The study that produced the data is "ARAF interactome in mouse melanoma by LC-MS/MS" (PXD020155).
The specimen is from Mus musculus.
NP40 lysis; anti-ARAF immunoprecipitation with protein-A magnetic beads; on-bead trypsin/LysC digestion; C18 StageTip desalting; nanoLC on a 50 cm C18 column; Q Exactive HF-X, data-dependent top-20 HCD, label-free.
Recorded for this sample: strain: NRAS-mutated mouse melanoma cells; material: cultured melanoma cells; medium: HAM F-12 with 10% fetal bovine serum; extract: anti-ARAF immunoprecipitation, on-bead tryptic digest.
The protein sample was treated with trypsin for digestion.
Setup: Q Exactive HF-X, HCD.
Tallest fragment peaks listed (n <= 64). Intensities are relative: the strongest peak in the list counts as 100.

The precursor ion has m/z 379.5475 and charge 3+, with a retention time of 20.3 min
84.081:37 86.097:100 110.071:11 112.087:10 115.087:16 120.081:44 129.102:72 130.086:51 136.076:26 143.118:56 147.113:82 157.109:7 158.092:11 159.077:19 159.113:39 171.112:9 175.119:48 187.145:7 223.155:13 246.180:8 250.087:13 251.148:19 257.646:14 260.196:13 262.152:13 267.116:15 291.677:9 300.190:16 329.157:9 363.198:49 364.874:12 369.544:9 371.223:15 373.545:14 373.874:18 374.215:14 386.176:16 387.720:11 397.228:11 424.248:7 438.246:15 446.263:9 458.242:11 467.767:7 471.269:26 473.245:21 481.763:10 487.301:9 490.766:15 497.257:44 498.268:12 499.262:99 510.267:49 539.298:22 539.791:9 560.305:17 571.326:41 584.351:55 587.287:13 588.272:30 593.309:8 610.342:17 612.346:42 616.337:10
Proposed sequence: RRSNLFTSR
P(correct): 50%
Also possible: RRSNIFTSR - 50%
Leucine and isoleucine cannot be told apart here.
Measured neutral mass: 1135.621 Da
Annotated peaks (top candidate): imm L/I 86.097, imm R-NH3 112.087, imm F 120.081, b2++ 157.109, y1-NH3 158.092, y1 175.119, b4++ 257.646, y2 262.152, y3 363.198, prec-H2O+++ 373.545, prec-NH3+++ 373.874, b6++ 387.720, b7++ 438.246, int. RSNL 471.269, b8-NH3++ 473.245, b8++ 481.763, y8++ 490.766, b4-NH3 497.257, y4 510.267, b5-NH3 610.342